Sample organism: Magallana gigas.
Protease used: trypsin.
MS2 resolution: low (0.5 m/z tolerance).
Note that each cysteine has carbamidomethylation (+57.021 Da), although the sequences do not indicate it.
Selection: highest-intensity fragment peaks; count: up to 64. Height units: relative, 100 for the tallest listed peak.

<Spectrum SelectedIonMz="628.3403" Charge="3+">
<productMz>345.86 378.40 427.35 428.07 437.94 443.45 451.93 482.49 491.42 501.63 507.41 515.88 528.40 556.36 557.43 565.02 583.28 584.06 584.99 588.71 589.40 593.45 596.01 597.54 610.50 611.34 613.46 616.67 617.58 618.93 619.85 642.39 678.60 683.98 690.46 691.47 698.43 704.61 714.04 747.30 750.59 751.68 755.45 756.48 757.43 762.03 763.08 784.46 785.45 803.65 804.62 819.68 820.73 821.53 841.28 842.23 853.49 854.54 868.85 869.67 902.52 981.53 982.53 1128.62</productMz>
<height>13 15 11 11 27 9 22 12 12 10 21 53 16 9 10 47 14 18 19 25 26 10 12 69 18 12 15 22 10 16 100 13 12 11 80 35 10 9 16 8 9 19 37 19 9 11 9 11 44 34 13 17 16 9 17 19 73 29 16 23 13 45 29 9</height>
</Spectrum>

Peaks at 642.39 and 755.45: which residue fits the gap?
The spacing comes out at 113.06. That corresponds to leucine or isoleucine (L/I), residue mass 113.08.

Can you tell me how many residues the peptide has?
16 residues long.

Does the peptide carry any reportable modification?
No, none to report.

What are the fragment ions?
* 690.46 = y6
* 853.49 = y7
* 597.54 = b10 2+
* 515.88 = b9 2+
* 565.02 = y9 2+
* 981.53 = y8
* 755.45 = b7
* 691.47 = y6 M+1
* 854.54 = y7 M+1
* 982.53 = y8 M+1
* 451.93 = b8 2+
* 819.68 = b14 2+
* 528.40 = b5
* 378.40 = b7 2+
* 902.52 = b8
* 642.39 = b6
* 345.86 = y6 2+
* 491.42 = y8 2+
* 678.60 = y11 2+
* 593.45 = y5
* 1128.62 = y9

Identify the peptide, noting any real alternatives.
1. NKEGVNIFQYPAYLVK 99%